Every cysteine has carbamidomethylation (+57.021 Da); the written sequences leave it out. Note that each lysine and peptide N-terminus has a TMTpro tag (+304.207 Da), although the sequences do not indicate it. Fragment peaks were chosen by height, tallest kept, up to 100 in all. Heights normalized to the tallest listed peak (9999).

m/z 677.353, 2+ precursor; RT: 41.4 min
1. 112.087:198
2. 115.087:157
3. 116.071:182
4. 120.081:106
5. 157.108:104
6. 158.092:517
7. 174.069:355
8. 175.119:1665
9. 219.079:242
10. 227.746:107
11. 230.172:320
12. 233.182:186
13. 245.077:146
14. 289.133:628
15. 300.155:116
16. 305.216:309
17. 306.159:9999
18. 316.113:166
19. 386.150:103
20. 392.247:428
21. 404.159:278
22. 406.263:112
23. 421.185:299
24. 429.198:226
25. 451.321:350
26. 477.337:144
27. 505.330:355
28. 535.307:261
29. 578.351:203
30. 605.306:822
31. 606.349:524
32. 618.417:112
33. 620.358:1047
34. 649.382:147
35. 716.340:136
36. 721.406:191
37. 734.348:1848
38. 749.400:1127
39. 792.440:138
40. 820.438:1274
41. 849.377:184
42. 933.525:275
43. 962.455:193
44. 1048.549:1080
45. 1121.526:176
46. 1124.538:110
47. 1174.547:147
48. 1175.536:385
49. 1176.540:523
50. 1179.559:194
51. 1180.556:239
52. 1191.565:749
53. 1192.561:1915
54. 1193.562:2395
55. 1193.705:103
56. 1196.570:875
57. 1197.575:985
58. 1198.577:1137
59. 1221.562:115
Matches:
1. SLDEAIDMR [high]
Elemental formula: C50[13C]7H97N13[15N]2O20S | Monoisotopic mass: 1352.6931 Da | Matched intensity: 64% | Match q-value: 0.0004 | Organism: Homo sapiens | Precursor neutral mass: 1352.691 Da
Marked peaks: 175.119 = y1; 306.159 = y2; 421.185 = y3; 605.306 = y5; 734.348 = y6; 849.377 = y7; 962.455 = y8; 392.247 = b1; 505.330 = b2; 620.358 = b3; 749.400 = b4; 820.438 = b5; 933.525 = b6; 1048.549 = b7; 157.108 = y1-H2O; 158.092 = y1-NH3; 289.133 = y2-NH3; 404.159 = y3-NH3; 716.340 = y6-H2O; 477.337 = a2; 721.406 = a4; 792.440 = a5; 245.077 = int(DE); 300.155 = int(AID); 316.113 = int(DEA); 429.198 = int(LDEA); 112.087 = imm. R-NH3; 305.216 = whole tag

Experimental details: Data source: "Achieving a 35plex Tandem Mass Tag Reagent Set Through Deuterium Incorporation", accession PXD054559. organism=Homo sapiens. Conditions of this sample: material: cells. Proteolysis: trypsin. Fragmentation type: HCD.